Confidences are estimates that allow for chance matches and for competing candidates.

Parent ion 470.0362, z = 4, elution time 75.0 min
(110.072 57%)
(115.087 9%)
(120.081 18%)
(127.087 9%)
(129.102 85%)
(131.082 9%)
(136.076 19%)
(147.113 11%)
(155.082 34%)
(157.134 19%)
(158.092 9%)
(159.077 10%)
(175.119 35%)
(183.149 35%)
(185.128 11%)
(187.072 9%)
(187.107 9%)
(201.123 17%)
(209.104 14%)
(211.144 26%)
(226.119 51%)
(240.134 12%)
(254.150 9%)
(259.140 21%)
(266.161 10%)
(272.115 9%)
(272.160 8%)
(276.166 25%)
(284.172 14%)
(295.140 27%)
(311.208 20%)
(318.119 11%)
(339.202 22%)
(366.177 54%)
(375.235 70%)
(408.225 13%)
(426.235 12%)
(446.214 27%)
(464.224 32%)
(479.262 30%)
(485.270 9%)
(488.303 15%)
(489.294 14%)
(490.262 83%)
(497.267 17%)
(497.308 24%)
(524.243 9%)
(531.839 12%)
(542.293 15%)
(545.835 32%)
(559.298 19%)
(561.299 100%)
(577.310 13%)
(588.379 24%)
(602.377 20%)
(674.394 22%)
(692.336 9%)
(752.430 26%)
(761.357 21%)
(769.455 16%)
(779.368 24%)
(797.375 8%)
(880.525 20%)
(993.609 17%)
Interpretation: KEGGLGPLKIPLLADVTR (confident)
Chemical formula: C85H149N23O24 | Calculated monoisotopic mass: 1876.1146 Da | Matched intensity: 37% | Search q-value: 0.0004 | Neutral mass: 1876.116 Da
Fragment ions:
mz,ion
175.119,y1
276.166,y2
375.235,y3
490.262,y4
561.299,y5
485.270,b5
542.293,b6
752.430,b8
880.525,b9
993.609,b10
497.308,b10²⁺
545.835,b11²⁺
602.377,b12²⁺
158.092,y1-NH3
259.140,y2-NH3
769.455,y7-H2O
240.134,b2-H2O
488.303,b10-H2O²⁺

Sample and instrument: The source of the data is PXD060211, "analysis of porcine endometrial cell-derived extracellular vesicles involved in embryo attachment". Sample origin: Sus scrofa domesticus. Sample details: strain: primary endometrial cells; material: extracellular vesicles from cell culture medium; medium: DMEM without fetal bovine serum. The proteins had been digested by trypsin. These spectra were measured on Q Exactive.